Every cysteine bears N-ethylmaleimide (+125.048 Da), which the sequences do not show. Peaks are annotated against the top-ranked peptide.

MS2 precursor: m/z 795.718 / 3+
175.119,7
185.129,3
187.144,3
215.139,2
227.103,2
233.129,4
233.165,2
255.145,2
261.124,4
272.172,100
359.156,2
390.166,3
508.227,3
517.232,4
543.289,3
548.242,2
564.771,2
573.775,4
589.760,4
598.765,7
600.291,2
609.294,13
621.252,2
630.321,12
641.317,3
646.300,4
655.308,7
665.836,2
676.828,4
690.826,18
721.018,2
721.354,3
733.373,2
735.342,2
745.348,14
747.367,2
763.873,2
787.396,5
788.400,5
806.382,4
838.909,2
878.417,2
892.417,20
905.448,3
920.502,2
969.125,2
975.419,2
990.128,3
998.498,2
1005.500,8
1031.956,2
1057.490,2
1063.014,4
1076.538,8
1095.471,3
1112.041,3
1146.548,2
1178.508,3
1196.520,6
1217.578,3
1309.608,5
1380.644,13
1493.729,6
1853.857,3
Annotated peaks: 175.119 [y1], 272.172 [y2], 543.289 [y5], 630.321 [y6], 745.348 [y7], 892.417 [y8], 1005.500 [y9], 1076.538 [y10], 998.498 [y18^2], 1063.014 [y19^2], 261.124 [b2], 390.166 [b3], 1095.471 [b9], 548.242 [b9^2], 1196.520 [b10], 598.765 [b10^2], 1309.608 [b11], 655.308 [b11^2], 1380.644 [b12], 690.826 [b12^2], 1493.729 [b13], 747.367 [b13^2], 878.417 [b15^2], 1057.490 [b19^2], 255.145 [y2-NH3], 1178.508 [b10-H2O], 589.760 [b10-H2O^2], 646.300 [b11-H2O^2], 233.129 [a2], 185.129 [int(IA)], 187.144 [int(TI-CO)], 215.139 [int(TI)], 227.103 [int(PE)], 359.156 [int(DSGV)]
Candidate sequences:
#1 YPEYDGRDVTIAIFDSGVDPR (0.99)
PTMs: none
Theoretical neutral mass: 2384.1285 Da
Bonds covered: 12 of 20
Observed mass: 2384.132 Da
Residues the ladder does not order: Y1-P2, Y4-V9, G17-D19

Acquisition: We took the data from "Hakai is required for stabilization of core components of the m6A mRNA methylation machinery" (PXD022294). The sample comes from Drosophila melanogaster. Sample details: strain: S2R+; material: cells; genotype: control knockdown (lacZ dsRNA). The enzyme used for digestion was trypsin. Which instrument and fragmentation? Q Exactive Plus and HCD.